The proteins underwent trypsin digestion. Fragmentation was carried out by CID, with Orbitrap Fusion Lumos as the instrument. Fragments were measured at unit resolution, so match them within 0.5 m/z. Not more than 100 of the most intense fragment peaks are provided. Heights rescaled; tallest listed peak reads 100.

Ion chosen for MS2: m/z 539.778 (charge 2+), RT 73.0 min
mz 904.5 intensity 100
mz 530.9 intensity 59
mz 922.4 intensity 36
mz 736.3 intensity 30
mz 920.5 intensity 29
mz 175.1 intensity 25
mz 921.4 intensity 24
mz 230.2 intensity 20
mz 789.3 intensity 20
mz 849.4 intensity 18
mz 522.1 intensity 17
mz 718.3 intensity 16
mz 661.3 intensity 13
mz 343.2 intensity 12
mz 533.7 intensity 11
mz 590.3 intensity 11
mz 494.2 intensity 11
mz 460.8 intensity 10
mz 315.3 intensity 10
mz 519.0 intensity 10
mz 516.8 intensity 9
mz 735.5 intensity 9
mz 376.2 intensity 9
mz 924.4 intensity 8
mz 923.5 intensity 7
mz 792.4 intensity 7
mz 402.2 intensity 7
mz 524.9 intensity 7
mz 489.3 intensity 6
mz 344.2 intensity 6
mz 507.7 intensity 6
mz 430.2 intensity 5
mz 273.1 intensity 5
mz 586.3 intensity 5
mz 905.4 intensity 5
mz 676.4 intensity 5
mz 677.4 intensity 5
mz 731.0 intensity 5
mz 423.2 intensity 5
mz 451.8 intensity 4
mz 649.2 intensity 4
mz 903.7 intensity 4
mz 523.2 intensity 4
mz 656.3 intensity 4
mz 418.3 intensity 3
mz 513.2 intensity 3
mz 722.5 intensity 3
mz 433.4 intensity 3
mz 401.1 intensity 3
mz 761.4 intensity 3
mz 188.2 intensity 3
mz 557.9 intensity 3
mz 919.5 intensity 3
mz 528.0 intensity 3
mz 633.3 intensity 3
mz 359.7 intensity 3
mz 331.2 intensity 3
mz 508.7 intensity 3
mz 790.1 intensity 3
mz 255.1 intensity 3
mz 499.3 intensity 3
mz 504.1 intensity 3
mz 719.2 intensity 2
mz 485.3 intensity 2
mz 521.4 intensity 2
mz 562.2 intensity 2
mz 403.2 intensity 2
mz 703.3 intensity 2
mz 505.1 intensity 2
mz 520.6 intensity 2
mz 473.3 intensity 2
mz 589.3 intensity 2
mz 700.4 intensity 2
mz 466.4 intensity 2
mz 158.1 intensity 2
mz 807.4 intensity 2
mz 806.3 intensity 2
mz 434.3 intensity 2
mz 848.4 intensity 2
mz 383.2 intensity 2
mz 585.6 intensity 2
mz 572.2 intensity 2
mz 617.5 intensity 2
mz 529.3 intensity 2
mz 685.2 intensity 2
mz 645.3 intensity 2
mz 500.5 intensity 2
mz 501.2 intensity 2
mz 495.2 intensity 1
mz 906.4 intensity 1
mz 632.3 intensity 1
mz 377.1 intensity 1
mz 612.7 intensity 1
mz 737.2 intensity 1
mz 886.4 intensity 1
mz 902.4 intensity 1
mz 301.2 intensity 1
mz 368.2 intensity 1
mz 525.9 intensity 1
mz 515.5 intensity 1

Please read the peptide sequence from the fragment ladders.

The precursor at m/z 539.778, charge 2+, has a neutral mass of 1077.541 Da.

y ladder from the C-terminus, baseline water + proton = 19.018:
y1 175.1: +156.1 = R
y? 418.3: +243.2 = a gap that may be D + Q, or E + N, or G + W, or R + S (this step gives no order)
y? 489.3: +71.0 = A
y? 736.3: +247.0 = a gap that may be C(+57.02) + S (this step gives no order)
From the last y ion to the intact peptide (MH+): 342.2 = L/I with the terminal +229.16

b ions in order from the N-terminus, measured from a proton (1.007):
b1 343.2: +342.2 = L/I with the terminal +229.16
b2 430.2: +87.0 = S
b3 590.3: +160.1 = C(+57.02)
b4 661.3: +71.0 = A
b5 718.3: +57.0 = G
b6 789.3: +71.0 = A
b7 904.5: +115.2 = D
From the last b ion to the whole peptide (MH+, less water): 156.0 = R

The matched sequence, [TMT6plex]-LSC[Carbamidomethyl]AGADR, has a theoretical mass of 1077.544 Da. These steps cannot tell L from I.

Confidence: 99%
Annotation:
y1 175.1
y2-17 273.1
a1 315.3
b1 343.2
y4-17 401.1
a2 402.2
y4 418.3
b2 430.2
y5 489.3
p-18(2+) 530.9
a3 562.2
b3 590.3
a4 633.3
b4 661.3
b5 718.3
y7 736.3
y7 M+1 737.2
a6 761.4
b6 789.3
b6 M+1 790.1
b7 904.5
b7 M+1 905.4